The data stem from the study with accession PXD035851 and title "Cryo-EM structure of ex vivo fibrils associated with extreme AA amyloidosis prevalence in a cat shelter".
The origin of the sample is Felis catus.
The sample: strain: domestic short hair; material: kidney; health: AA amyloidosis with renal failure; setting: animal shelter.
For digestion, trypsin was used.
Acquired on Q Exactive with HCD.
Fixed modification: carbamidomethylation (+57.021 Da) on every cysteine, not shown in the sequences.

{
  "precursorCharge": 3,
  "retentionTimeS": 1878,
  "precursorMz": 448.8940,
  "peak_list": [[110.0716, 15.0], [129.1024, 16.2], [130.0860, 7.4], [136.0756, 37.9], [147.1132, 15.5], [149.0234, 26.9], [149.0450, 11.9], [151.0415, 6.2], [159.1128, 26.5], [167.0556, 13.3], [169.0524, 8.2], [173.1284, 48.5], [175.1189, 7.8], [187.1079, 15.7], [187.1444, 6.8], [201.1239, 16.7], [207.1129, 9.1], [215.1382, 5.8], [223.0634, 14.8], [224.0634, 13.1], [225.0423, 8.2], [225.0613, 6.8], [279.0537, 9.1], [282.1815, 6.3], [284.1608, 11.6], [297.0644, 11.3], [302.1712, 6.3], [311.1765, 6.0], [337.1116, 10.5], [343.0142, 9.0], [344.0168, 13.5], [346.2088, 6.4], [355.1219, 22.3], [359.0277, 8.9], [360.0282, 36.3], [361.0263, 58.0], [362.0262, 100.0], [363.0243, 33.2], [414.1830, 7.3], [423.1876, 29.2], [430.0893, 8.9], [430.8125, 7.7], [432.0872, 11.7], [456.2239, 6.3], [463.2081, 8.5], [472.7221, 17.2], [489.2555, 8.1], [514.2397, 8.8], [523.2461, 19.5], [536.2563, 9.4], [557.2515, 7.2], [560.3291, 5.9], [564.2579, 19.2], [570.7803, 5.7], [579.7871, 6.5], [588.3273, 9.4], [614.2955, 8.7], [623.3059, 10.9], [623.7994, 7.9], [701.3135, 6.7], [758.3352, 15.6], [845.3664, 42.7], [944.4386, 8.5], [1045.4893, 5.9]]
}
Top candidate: VSLTVSGHTCQR [0.99]
Molecular formula: C54H93N19O19S; Mass error: -1.0 ppm; Intensity explained: 31%; Bond coverage: 10 of 11; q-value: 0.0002; Protein: Plasminogen (PLG, A0ABI7ZLQ3); Location: 287-298; Precursor neutral mass: 1343.660 Da; Order taken from the database: C10-Q11
Fragment matches: 845.37 y7, 423.19 y7++, 159.11 a2, 523.25 y9++, 564.26 y4, 472.72 y8++, 187.11 b2, 758.34 y6, 110.07 H immonium, 284.16 int(SLT-H2O), 623.31 y11++, 514.24 y9-H2O++, 614.30 y11-H2O++, 944.44 y8, 463.21 y3, 175.12 y1, 414.18 y7-H2O++, 701.31 y5, 579.79 y10++, 282.18 b3-H2O, 302.17 int(SLT), 1045.49 y9, 570.78 y10-H2O++